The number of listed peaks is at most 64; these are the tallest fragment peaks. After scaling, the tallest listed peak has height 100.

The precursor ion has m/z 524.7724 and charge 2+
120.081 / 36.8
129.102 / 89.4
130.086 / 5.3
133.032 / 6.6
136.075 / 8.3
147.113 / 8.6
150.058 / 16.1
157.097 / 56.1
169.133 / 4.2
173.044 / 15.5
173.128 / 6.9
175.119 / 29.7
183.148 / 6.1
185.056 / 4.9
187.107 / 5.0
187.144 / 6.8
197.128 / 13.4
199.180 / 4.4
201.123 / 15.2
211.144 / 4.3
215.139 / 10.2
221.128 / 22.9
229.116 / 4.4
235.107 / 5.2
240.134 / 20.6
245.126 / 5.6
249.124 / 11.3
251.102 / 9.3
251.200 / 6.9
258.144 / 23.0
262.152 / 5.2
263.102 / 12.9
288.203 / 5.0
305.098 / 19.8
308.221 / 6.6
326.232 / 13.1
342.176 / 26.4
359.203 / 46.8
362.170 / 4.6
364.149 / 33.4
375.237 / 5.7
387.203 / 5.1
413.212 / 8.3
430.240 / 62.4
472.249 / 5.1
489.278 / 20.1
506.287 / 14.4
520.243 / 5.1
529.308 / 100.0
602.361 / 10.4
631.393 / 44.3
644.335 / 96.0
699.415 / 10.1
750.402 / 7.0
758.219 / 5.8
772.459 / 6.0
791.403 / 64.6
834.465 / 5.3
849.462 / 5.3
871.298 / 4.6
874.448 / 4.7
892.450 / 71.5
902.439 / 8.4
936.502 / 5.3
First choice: [Carbamyl]-ITFDVAPSR
Certainty: 0.99
PTMs: carbamylation on the N-terminus
Intensity explained: 70%
Cleavages seen: 8 of 8
Order taken from the database: none
Fragment ions:
529.308  y5
644.335  y6
129.102  a1
892.450  y8
791.403  y7
430.240  y4
157.097  b1
359.203  y3
120.081  imm F
364.149  internal TFD
175.119  y1
342.176  y3-NH3
258.144  b2
221.128  internal TF-CO
240.134  b2-H2O
263.102  internal FD
249.124  internal TF
413.212  y4-NH3
245.126  y2-NH3
235.107  internal FD-CO
262.152  y2
520.243  b4
387.203  b3-H2O
362.170  internal FDV

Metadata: The sample was sourced from Homo sapiens. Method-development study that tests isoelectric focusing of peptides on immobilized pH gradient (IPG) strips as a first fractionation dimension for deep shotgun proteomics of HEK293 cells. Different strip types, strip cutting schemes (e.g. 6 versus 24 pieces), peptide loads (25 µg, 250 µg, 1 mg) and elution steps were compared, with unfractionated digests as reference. Sample conditions: run type: fraction series; strain: HEK293; material: cells; dose: 250 µg peptide; fraction: 01. The sample was digested using trypsin. Fragmented by HCD.